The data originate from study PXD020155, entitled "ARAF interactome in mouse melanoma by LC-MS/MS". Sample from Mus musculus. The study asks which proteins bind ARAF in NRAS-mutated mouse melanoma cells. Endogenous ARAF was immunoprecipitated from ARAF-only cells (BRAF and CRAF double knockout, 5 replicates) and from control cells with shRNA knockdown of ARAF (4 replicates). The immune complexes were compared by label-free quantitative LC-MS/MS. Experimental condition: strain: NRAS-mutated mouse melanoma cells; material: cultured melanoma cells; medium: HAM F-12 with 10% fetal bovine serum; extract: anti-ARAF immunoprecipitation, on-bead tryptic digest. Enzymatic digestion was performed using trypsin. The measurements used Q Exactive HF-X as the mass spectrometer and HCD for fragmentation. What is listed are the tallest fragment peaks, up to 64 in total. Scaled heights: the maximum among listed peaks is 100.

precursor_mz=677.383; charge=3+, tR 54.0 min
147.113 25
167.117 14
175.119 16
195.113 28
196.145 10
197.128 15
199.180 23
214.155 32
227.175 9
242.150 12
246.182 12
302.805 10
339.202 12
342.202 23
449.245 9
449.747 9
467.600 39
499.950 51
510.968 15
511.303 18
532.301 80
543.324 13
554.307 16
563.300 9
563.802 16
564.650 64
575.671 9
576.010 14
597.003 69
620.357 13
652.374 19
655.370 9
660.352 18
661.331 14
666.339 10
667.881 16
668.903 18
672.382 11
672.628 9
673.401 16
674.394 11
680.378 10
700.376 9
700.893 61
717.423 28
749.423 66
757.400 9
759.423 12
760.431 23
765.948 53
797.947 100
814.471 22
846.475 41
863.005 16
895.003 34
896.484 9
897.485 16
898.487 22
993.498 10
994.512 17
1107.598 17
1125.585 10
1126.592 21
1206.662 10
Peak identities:
ion	m/z
y1 +R	175.119
y4 +LM(ox)Q	563.300
y5 +P	660.352
y9	1107.598
y9++	554.307
y10 +V	1206.662
y11++ +P	652.374
y12++ +P	700.893
y13++ +P	749.423
y14++ +P	797.947
y15++ +P	846.475
y15+++	564.650
y16++ +P	895.003
y16+++	597.003
b2 +QL	242.150
b3 +P	339.202
y7-NH3	896.484
y13-CH4SO++	717.423
y14-CH4SO++	765.948
y15-CH4SO++	814.471
y16-CH4SO++	863.005
a2	214.155
Match: QLPPPPPPVPPPRPLM(ox)QR, probability 99%
Matched intensity: 50%
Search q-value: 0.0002
Protein: E3 ubiquitin-protein ligase RBBP6 (Rbbp6, P97868)
Location: 336-353
Species: Mus musculus
Residues the ladder does not order: Q1-L2, P10-R13, L15-Q17